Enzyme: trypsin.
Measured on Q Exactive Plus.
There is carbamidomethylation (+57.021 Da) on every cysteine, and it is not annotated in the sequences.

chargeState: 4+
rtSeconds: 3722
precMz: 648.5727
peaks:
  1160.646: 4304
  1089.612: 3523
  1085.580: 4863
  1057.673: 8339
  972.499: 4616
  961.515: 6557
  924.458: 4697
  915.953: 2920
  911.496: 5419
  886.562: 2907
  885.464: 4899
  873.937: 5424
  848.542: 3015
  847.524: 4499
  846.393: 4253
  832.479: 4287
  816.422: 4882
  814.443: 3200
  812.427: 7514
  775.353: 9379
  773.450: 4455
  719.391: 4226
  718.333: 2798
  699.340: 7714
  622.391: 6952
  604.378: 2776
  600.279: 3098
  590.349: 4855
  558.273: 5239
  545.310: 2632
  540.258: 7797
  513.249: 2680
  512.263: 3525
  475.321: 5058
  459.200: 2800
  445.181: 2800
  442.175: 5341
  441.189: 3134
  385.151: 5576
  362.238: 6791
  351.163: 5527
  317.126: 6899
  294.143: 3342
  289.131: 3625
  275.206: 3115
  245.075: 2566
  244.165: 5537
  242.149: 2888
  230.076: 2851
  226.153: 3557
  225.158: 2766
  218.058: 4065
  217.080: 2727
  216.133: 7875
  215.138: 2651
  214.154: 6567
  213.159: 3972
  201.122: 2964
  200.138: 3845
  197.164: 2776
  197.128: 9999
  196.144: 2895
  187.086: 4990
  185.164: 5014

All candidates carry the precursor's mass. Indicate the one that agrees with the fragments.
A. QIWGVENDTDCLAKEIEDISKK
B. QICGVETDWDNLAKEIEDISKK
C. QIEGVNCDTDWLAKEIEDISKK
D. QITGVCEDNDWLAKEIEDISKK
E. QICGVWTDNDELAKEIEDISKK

Answer E: QICGVWTDNDELAKEIEDISKK.

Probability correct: 99%
Ion assignments: 275.206 (y2 +KK) | 362.238 (y3 +S) | 475.321 (y4 +I) | 590.349 (y5 +D) | 719.391 (y6 +E) | 832.479 (y7 +I) | 961.515 (y8 +E) | 1089.612 (y9 +K) | 545.310 (y9^2) | 1160.646 (y10 +A) | 816.422 (y14^2) | 873.937 (y15^2 +D) | 924.458 (y16^2 +T) | 242.149 (b2 +QI) | 459.200 (b4 +CG) | 558.273 (b5 +V) | 915.953 (y16-17^2) | 385.151 (b3-17) | 441.189 (b4-18) | 442.175 (b4-17) | 540.258 (b5-18) | 214.154 (a2) | 317.126 (internal CGV)